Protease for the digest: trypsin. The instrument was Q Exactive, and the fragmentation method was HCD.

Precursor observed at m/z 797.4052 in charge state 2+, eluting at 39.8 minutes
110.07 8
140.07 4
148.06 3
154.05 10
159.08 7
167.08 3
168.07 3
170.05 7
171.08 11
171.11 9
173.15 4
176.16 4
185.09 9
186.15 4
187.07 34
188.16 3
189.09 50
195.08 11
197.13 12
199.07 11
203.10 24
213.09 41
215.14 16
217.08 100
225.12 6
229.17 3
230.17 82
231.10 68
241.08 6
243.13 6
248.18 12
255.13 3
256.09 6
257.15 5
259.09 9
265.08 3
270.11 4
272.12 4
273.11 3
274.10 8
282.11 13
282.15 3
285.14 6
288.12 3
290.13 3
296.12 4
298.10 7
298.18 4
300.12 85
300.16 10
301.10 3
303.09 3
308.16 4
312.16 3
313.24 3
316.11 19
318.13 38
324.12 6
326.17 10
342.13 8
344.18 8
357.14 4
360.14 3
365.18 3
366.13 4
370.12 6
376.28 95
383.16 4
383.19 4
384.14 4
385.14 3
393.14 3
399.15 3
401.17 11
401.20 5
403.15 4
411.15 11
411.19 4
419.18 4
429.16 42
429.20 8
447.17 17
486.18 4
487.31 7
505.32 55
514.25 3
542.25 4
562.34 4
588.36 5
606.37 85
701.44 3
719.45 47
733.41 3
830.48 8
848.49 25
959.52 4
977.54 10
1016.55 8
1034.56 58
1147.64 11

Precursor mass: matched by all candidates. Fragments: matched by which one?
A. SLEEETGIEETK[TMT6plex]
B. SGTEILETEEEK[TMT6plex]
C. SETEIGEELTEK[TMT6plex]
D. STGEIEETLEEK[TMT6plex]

C fits best. b and y ions matched to peaks: 3 for A, 2 for B, 11 for C and 5 for D.

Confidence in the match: 0.99
Labelled peaks:
b2 217.08
y1 376.28
y3 606.37
b3-H2O 300.12
intact tag 230.17
int ET 231.10
y7 1034.56
y2 505.32
a2 189.09
y4 719.45
b4-H2O 429.16
int ET-H2O 213.09
b3 318.13
int GE 187.07
y5 848.49
int ET-CO 203.10
int GEE 316.11
b4 447.17
int LT 215.14
int LT-H2O 197.13
y8 1147.64
b2-H2O 199.07
y6 977.54
int TEI-H2O 326.17
int EIG 300.16
int IG 171.11
int EE 259.09
int TEI 344.18
int EIGE 429.20
int ETE-H2O 342.13
y7-H2O 1016.55
y5-H2O 830.48
int GE-CO 159.08
y2-H2O 487.31
int GEE-H2O 298.10
int EI 243.13
int EI-H2O 225.12
int EE-H2O 241.08
int TEIG 401.20
y3-H2O 588.36
b5-H2O 542.25
y6-H2O 959.52
a4 419.18
int EIG-H2O 282.15
a3 290.13
y4-H2O 701.44
int ETE 360.14